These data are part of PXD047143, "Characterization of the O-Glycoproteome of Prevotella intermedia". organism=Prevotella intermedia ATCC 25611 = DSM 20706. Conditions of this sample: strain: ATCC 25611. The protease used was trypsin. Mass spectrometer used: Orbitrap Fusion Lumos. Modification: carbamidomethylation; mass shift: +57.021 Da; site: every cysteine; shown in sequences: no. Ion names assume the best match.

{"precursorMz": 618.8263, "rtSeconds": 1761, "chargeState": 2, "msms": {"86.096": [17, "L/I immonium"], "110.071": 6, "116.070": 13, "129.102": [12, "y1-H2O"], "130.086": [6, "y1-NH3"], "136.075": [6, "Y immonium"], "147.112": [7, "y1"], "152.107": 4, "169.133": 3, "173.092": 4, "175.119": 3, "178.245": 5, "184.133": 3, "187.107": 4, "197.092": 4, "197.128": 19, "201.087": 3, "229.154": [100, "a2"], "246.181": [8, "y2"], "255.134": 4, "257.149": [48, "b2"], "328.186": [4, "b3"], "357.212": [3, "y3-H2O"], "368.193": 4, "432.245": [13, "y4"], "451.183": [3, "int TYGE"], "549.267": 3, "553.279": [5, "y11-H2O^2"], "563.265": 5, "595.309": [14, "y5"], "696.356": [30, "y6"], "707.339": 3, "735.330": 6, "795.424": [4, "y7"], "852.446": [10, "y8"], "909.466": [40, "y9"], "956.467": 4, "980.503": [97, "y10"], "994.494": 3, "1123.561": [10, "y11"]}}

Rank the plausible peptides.
LE[+14.0157]AGGVTYGEVK
How sure: 90%
Other candidates: none

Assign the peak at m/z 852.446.
Ion: y8. m/z: 852.446. Corresponds to the last 8 residues (GVTYGEVK), charge 1+.

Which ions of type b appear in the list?
b2 and b3.

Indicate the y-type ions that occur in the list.
y1, y2, y4, y5, y6, y7, y8, y9, y10 and y11.